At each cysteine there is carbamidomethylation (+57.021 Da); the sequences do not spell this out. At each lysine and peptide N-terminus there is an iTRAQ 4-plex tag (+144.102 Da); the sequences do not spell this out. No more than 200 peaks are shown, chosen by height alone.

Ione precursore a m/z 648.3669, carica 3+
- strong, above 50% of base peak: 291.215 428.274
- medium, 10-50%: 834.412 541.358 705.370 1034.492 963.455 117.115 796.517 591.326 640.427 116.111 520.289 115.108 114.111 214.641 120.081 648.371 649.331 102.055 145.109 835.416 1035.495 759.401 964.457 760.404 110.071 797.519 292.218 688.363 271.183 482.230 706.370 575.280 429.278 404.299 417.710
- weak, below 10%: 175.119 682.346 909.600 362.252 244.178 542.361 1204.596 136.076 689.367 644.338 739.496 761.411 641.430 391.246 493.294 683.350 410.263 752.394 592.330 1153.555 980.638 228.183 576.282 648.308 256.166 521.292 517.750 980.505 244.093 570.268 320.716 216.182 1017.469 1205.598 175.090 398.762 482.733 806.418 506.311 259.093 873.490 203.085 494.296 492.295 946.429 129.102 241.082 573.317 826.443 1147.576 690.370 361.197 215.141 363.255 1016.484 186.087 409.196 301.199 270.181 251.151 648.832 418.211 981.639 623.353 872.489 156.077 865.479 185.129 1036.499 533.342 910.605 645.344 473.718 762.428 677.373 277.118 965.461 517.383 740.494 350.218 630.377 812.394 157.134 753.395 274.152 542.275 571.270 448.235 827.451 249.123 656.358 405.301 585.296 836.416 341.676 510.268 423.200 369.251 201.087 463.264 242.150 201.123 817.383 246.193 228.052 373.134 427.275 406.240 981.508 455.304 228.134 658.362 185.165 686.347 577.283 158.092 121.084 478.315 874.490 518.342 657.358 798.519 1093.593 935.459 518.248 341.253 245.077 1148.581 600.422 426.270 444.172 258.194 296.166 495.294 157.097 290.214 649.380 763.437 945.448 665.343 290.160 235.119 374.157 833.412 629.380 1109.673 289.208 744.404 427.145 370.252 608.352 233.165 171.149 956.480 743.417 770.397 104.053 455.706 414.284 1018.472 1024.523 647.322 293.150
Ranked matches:
- VFEANEEALGVVLHK	high
Mods: only the fixed ones
Chemical formula: C83[13C]6H143N21[15N]2O25
Calculated mass: 1942.0767 Da
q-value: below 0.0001
Taxon: Mus musculus
Observed mass: 1942.079 Da
Order taken from the database: none
Peak annotations:
mz,ion
291.215,y1
428.274,y2
214.641,y2^2+
541.358,y3
271.183,y3^2+
640.427,y4
320.716,y4^2+
739.496,y5
796.517,y6
398.762,y6^2+
909.600,y7
455.304,y7^2+
980.638,y8
1109.673,y9
244.178,b1
391.246,b2
520.289,b3
591.326,b4
705.370,b5
834.412,b6
963.455,b7
1034.492,b8
1147.576,b9
1204.596,b10
410.263,y2-H2O
573.317,b4-H2O
817.383,b6-NH3
945.448,b7-H2O
946.429,b7-NH3
1016.484,b8-H2O
1017.469,b8-NH3
216.182,a1
492.295,a3
677.373,a5
806.418,a6
935.459,a7
648.371,precursor^3+
129.102,internal GV-CO
157.097,internal GV
157.134,internal AL-CO
158.092,internal AN-CO
185.129,internal AL
186.087,internal AN
201.087,internal EA
241.082,internal EE-H2O
242.150,internal ALG
244.093,internal NE
249.123,internal FE-CO
251.151,internal LH
256.166,internal GVV
259.093,internal EE
270.181,internal LGV
277.118,internal FE
350.218,internal VLH
369.251,internal LGVV
373.134,internal NEE
444.172,internal EANE
102.055,immonium E
110.071,immonium H
120.081,immonium F
145.109,cleaved tag
114.111,reporter
115.108,reporter
116.111,reporter
117.115,reporter
121.084,immonium F isotope
215.141,y2^2+ isotope
292.218,y1 isotope
429.278,y2 isotope
521.292,b3 isotope
542.361,y3 isotope
592.330,b4 isotope
641.430,y4 isotope
706.370,b5 isotope
740.494,y5 isotope
797.519,y6 isotope
798.519,y6 2nd isotope
835.416,b6 isotope
836.416,b6 2nd isotope
910.605,y7 isotope
964.457,b7 isotope
965.461,b7 2nd isotope
981.639,y8 isotope
1018.472,b8-NH3 isotope
1035.495,b8 isotope
1036.499,b8 2nd isotope
1148.581,b9 isotope
1205.598,b10 isotope

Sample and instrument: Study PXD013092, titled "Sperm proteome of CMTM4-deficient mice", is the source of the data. Species sampled: Mus musculus. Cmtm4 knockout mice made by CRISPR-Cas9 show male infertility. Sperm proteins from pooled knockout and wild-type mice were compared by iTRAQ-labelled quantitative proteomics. Recorded for this sample: material: sperm; itraq mix: Cmtm4 knockout and wild type. Digest: trypsin. Spectrometer: Q Exactive.